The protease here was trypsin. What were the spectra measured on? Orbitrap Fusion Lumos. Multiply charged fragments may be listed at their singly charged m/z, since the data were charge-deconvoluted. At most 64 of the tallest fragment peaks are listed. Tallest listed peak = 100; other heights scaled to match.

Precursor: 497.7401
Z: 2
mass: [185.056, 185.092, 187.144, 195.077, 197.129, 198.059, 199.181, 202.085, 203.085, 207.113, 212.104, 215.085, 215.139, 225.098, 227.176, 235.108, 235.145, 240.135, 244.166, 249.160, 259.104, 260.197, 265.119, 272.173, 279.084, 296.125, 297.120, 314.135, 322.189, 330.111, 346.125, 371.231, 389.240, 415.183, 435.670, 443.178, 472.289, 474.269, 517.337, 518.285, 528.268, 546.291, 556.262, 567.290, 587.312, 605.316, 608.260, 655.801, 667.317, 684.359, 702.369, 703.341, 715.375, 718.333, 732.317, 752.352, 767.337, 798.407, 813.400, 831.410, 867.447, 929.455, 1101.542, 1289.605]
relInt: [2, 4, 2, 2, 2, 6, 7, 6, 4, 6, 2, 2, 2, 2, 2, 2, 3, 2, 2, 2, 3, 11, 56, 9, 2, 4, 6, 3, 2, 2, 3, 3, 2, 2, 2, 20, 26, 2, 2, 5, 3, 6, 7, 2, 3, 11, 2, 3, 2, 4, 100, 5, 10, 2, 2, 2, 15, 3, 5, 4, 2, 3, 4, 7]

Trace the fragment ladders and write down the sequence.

The precursor at m/z 497.7401, charge 2+, has a neutral mass of 993.466 Da.

y ladder from the C-terminus, baseline water + proton = 19.018:
y2 260.197: +241.179 = maybe K + L/I; order not shown
y3 389.240: +129.043 = E
y4 518.285: +129.045 = E
y5 605.316: +87.031 = S
y6 702.369: +97.053 = P
y7 831.410: +129.041 = E
Spacing between the final y ion and MH+: 163.06 = Y

So far the sequence reads YEPSEE<241.179>, with masses in place of the unread parts.

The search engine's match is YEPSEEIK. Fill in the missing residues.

Gap 241.179 -> IK (241.179)
Calculated mass 993.465 Da; observed 993.466 Da.

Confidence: confident, 99%
Identified fragments:
185.092  int(PS)
260.197  y2+
265.119  a2+
296.125  int(EPS-H2O)
314.135  int(EPS)
346.125  int(SEE)
371.231  y3-H2O+
389.240  y3+
443.178  int(EPSE)
518.285  y4+
556.262  int(PSEEI)
605.316  y5+
684.359  y6-H2O+
702.369  y6+
813.400  y7-H2O+
831.410  y7+